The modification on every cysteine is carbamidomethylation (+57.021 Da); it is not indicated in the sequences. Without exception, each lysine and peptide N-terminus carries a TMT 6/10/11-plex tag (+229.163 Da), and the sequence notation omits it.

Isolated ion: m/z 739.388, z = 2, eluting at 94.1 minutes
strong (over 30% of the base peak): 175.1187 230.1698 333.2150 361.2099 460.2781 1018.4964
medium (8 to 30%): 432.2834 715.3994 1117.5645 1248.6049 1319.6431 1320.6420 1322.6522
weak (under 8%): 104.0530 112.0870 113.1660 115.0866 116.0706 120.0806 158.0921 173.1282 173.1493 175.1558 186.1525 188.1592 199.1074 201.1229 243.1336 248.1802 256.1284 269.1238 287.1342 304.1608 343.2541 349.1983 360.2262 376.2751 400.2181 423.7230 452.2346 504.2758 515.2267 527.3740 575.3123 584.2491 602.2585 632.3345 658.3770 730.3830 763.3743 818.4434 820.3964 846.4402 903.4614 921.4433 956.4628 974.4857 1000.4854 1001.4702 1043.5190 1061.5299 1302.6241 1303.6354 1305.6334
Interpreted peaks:
104.0530  imm M
112.0870  imm R-NH3
158.0921  y1-NH3
173.1282  internal SL-CO
175.1187  y1
199.1074  internal PT
201.1229  internal SL
230.1698  cleaved tag
243.1336  internal LE
256.1284  internal PTG
287.1342  y2-NH3
304.1608  y2
333.2150  a1
361.2099  b1
400.2181  y3-NH3
432.2834  a2
460.2781  b2
504.2758  y4
515.2267  internal PTGMGA
575.3123  y5
632.3345  y6
658.3770  b4
715.3994  b5
730.3830  p-H2O^2+
763.3743  y7
818.4434  a6
820.3964  y8
846.4402  b6
903.4614  b7
921.4433  y9
1000.4854  y10-H2O
1001.4702  y10-NH3
1018.4964  y10
1043.5190  b9-H2O
1061.5299  b9
1117.5645  y11
Best candidate: MVPTGMGASLER
Certainty: confident
Alternatives: n/a
PTMs: only the fixed ones
Formula: C59[13C]4H109N16[15N]O19S2
Calculated mass: 1476.7632 Da
Share of listed intensity explained: 80%
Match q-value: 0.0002
Residues whose order the peaks leave open: none

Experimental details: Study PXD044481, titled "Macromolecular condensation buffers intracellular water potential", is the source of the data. Sample origin: Mus musculus. Conditions of this sample: material: primary lung fibroblasts; tmt channels: control, hypoosmotic, hyperosmotic, low temperature, high temperature (duplicates) mixed in one run. The sample was digested using trypsin. The measurements used Q Exactive as the mass spectrometer and HCD for fragmentation.